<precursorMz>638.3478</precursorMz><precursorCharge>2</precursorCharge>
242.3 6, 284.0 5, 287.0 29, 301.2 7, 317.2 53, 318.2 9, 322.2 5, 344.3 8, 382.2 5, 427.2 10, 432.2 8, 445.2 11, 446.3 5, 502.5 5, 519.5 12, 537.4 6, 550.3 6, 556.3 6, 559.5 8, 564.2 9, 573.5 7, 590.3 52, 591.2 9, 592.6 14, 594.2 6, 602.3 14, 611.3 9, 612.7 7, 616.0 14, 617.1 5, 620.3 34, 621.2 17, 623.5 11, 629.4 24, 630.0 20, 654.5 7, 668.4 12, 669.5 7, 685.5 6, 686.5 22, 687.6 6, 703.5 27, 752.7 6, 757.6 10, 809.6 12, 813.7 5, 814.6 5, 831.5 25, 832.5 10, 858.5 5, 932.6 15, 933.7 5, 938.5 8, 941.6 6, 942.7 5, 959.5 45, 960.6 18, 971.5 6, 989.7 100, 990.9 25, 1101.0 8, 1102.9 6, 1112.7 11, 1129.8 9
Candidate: (+57.02)-TQGTKIASDGLK (strong)
Modifications: carbamidomethylation on the N-terminus; Elemental formula: C53H94N16O20; Theoretical neutral mass: 1274.6830 Da; Precursor mass error: -1.6 ppm; Matched intensity: 60%; Cleavages seen: 8 of 11; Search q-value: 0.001; Residues whose order the peaks leave open: A7-S8, G10-K12
Fragment annotation:
| m/z | ion |
|---|---|
| 242.3 | y2-H2O |
| 317.2 | y3 |
| 344.3 | b3 |
| 427.2 | b4-H2O |
| 432.2 | y4 |
| 445.2 | b4 |
| 556.3 | b5-NH3 |
| 559.5 | y11(2+) |
| 590.3 | y6 |
| 591.2 | y6 13C |
| 629.4 | parent-H2O(2+) |
| 668.4 | b6-H2O |
| 685.5 | y7-H2O |
| 686.5 | b6 |
| 687.6 | b6 13C |
| 703.5 | y7 |
| 831.5 | y8 |
| 832.5 | y8 13C |
| 932.6 | y9 |
| 933.7 | y9 13C |
| 941.6 | b9-H2O |
| 959.5 | b9 |
| 960.6 | b9 13C |
| 971.5 | y10-H2O |
| 989.7 | y10 |
| 990.9 | y10 13C |
| 1112.7 | b11-NH3 |

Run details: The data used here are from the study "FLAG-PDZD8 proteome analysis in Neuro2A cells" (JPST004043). The sample originates from Mus musculus. Sample details: strain: Neuro2A; material: anti-FLAG immunoprecipitate from whole cell extract; extract: anti-FLAG affinity purification, SDS-PAGE. Proteins were digested with trypsin. Spectra were acquired on LTQ Orbitrap. Fragment masses are of low resolution, good to about 0.5 m/z.